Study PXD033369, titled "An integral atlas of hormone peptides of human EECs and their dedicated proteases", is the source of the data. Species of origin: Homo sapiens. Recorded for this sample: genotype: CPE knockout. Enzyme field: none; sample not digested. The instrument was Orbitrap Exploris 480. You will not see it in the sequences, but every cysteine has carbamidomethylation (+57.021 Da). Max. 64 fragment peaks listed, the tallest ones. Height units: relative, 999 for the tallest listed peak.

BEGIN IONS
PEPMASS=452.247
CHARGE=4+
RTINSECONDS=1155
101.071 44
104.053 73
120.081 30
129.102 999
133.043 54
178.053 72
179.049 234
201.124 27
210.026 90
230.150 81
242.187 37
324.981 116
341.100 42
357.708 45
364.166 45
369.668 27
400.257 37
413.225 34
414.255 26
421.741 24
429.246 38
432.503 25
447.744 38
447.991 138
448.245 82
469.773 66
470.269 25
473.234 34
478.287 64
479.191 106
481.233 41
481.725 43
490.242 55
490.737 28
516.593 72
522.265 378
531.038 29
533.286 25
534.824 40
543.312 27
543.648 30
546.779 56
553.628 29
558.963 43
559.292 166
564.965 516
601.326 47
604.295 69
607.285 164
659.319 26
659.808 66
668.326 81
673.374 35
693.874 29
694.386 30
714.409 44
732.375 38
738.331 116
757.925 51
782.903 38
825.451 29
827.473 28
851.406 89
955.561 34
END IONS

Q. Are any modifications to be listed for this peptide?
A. No modification to report.

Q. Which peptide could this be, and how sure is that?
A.
1) IKTKQDIQIMKDGKC (confidence 0.99)

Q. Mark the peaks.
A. [(179.049, "y1 +C"), (364.166, "y3 +GK"), (479.191, "y4 +D"), (607.285, "y5 +K"), (738.331, "y6 +M"), (369.668, "y6 2+"), (851.406, "y7 +I"), (490.242, "y8 2+ +Q"), (546.779, "y9 2+ +I"), (604.295, "y10 2+ +D"), (668.326, "y11 2+ +Q"), (732.375, "y12 2+ +K"), (782.903, "y13 2+ +T"), (522.265, "y13 3+"), (564.965, "y14 3+ +K"), (242.187, "b2 +IK"), (714.409, "b6"), (357.708, "b6 2+"), (414.255, "b7 2+ +I"), (955.561, "b8 +Q"), (478.287, "b8 2+"), (534.824, "b9 2+ +I"), (543.312, "b14 3+"), (481.233, "y8-H2O 2+"), (481.725, "y8-NH3 2+"), (659.319, "y11-H2O 2+"), (659.808, "y11-NH3 2+"), (469.773, "b8-NH3 2+"), (447.744, "precursor-H2O 4+"), (447.991, "precursor-NH3 4+"), (230.150, "KT internal"), (429.246, "KDGK internal"), (473.234, "TKQD internal"), (101.071, "imm(Q)"), (104.053, "imm(M)"), (133.043, "imm(C(cam))"), (448.245, "precursor-NH3 4+ 13C"), (543.648, "b14 3+ 13C")]

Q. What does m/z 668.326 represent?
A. The ion y11 2+ gives the peak at m/z 668.326; it corresponds to the last 11 residues (QDIQIMKDGKC), charge 2+.

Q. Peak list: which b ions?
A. b2, b6, b7, b8, b9 and b14.